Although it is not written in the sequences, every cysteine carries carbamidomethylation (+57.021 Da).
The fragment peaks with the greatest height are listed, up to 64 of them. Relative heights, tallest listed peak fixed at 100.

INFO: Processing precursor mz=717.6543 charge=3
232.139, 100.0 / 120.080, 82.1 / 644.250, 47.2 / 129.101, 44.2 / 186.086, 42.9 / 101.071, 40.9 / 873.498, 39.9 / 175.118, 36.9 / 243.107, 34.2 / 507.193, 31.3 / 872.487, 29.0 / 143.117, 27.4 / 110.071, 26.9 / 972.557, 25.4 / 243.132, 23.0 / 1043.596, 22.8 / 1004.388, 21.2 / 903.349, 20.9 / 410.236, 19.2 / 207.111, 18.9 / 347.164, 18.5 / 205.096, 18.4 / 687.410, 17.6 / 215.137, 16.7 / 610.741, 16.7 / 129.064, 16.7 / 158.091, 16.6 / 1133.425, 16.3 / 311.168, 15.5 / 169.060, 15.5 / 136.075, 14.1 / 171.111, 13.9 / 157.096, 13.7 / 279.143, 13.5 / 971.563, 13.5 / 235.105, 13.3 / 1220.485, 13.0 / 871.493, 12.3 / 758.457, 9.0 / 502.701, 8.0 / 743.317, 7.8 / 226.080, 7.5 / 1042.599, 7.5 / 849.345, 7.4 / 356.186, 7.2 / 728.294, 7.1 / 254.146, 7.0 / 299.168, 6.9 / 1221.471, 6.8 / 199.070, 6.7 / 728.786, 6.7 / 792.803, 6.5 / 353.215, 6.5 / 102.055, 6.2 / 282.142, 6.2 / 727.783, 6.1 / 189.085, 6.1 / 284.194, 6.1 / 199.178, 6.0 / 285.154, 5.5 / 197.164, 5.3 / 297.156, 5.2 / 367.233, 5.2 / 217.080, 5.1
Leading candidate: VGQGLLESFSETCVHCN(deam)GR
How sure: 99%
Monoisotopic mass: 2149.9521 Da
Share of listed intensity explained: 67%
Bond coverage: 13 of 18
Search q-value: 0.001
Protein: Ribonuclease E (SCO2599, Q9L1H8)
Residues: 952-970
Taxon: Streptomyces coelicolor
Ion assignments: 232.139 y2 | 120.080 F immonium | 644.250 y5 | 129.101 a2 | 186.086 GQ internal | 101.071 Q immonium | 175.118 y1 | 243.107 GQG internal | 507.193 y4 | 143.117 GL-CO internal | 110.071 H immonium | 243.132 LE internal | 1004.388 y8 | 903.349 y7 | 207.111 SF-CO internal | 347.164 y3 | 215.137 LE-CO internal | 610.741 y10++ | 158.091 y1-NH3 | 1133.425 y9 | 171.111 GL internal | 157.096 b2 | 235.105 SF internal | 502.701 y8++ | 743.317 y6 | 299.168 QGL internal | 199.070 ES-H2O internal | 102.055 E immonium | 727.783 y12++ | 189.085 ES-CO internal | 284.194 GLL internal | 285.154 b3 | 217.080 ES internal

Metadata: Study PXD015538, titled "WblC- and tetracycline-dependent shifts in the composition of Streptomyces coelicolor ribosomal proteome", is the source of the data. The sample analysed here came from Streptomyces coelicolor A3(2). Sample conditions: strain: A3(2); material: 70S ribosome fraction; genotype: wild type; treatment: untreated. Cleaved with trypsin. Peptides were fragmented with HCD and the spectra were recorded on Q Exactive.